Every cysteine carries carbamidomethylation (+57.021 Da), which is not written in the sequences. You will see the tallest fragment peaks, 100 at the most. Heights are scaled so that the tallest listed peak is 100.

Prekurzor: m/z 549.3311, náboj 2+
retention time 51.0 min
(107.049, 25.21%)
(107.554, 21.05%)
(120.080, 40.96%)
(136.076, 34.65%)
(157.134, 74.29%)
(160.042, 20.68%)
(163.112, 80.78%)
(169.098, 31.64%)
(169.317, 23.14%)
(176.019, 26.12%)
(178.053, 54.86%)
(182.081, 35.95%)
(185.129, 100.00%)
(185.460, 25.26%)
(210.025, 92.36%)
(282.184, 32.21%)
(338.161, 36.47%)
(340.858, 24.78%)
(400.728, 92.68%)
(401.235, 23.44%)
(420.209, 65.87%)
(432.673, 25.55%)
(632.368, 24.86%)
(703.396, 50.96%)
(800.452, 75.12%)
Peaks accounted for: 185.129 = b2, 400.728 = y8(2+), 800.452 = y8, 157.134 = a2, 420.209 = y4, 703.396 = y7, 169.098 = internal-PA, 632.368 = y6
What it could be:
* ALLPALVN[Deamidated]GTK, probability 0.90
Modifications: deamidation on N8 | Mass error: -1.4 ppm | Intensity explained: 45% | Bonds covered: 5 of 10 | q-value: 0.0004 | Neutral mass: 1096.648 Da

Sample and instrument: Proteins were cut into peptides with trypsin. These are HCD spectra acquired on Q Exactive.